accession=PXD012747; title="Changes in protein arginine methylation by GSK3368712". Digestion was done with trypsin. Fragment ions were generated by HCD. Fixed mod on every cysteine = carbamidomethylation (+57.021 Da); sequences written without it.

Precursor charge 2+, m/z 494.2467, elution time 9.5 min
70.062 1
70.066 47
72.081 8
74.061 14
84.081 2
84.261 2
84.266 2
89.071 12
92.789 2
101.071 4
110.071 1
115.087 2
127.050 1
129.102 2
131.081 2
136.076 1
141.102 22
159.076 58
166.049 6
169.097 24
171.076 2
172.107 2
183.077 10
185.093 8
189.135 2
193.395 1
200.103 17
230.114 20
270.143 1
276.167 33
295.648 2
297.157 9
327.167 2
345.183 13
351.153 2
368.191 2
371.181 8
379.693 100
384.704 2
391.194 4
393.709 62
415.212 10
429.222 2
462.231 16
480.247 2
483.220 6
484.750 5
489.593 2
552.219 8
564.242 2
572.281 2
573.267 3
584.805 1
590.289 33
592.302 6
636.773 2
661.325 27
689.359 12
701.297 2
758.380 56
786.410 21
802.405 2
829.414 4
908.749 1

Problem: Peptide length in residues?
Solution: The peptide has 10 residues.

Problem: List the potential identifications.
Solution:
1. TGAPAQADSR(me) (very strong, 99%)

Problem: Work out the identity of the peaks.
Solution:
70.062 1 ?
70.066 47 imm P
72.081 8 ?
74.061 14 a1
84.081 2 ?
84.261 2 ?
84.266 2 ?
89.071 12 ?
92.789 2 ?
101.071 4 imm Q
110.071 1 ?
115.087 2 ?
127.050 1 ?
129.102 2 ?
131.081 2 a2
136.076 1 ?
141.102 22 int. AP-CO
159.076 58 b2
166.049 6 ?
169.097 24 int. AP
171.076 2 ?
172.107 2 y1-NH3
183.077 10 ?
185.093 8 ?
189.135 2 y1
193.395 1 ?
200.103 17 int. AQ
230.114 20 b3
270.143 1 ?
276.167 33 y2
295.648 2 y5++
297.157 9 int. PAQ
327.167 2 b4
345.183 13 ?
351.153 2 ?
368.191 2 int. APAQ
371.181 8 y7-NH3++
379.693 100 y7++
384.704 2 ?
391.194 4 y3
393.709 62 ?
415.212 10 y8++
429.222 2 ?
462.231 16 y4
480.247 2 ?
483.220 6 int. PAQAD
484.750 5 ?
489.593 2 ?
552.219 8 ?
564.242 2 ?
572.281 2 y5-H2O
573.267 3 y5-NH3
584.805 1 ?
590.289 33 y5
592.302 6 ?
636.773 2 ?
661.325 27 y6
689.359 12 ?
701.297 2 ?
758.380 56 y7
786.410 21 ?
802.405 2 ?
829.414 4 y8
908.749 1 ?

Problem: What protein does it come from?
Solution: Transcription factor BTF3 (BTF3, P20290), residues 4 to 13.